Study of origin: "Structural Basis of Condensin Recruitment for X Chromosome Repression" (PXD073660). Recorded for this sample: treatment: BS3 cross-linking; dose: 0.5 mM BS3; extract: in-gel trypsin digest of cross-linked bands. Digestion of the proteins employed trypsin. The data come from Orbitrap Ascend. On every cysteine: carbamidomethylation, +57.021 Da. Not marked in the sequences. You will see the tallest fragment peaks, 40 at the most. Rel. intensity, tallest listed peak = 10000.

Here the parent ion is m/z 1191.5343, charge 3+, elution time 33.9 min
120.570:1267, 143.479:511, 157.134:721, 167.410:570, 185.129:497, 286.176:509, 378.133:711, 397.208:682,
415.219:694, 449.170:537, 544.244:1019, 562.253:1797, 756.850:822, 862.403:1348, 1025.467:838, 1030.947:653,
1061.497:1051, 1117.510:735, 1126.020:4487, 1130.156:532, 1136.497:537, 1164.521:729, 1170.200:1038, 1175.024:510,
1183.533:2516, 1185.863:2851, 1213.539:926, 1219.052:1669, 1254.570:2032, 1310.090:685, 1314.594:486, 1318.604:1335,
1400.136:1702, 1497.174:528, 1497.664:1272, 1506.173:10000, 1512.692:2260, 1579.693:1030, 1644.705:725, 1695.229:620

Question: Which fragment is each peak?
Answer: 862.40 [y8], 1025.47 [y9], 1213.54 [y11], 1314.59 [y12], 1512.69 [y14], 756.85 [y14^2], 1061.50 [y19^2], 1126.02 [y20^2], 1183.53 [y21^2], 1219.05 [y22^2], 1254.57 [y23^2], 1318.60 [y24^2], 1400.14 [y25^2], 1506.17 [y27^2], 1579.69 [y28^2], 1130.16 [y30^3], 185.13 [b2], 286.18 [b3], 415.22 [b4], 562.25 [b5], 1136.50 [b10], 1030.95 [b18^2], 1117.51 [y20-17^2], 1175.02 [y21-17^2], 1310.09 [y24-17^2], 1497.17 [y27-18^2], 1497.66 [y27-17^2], 397.21 [b4-18], 544.24 [b5-18], 157.13 [a2], 1170.20 [precursor-64^3], 1185.86 [precursor-17^3], 378.13 [TEM(+15.99) internal]

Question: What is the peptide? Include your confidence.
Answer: ALTEM(+15.99)PDYQAADERPNNQPTTSTYGTANTENR, secure, 99%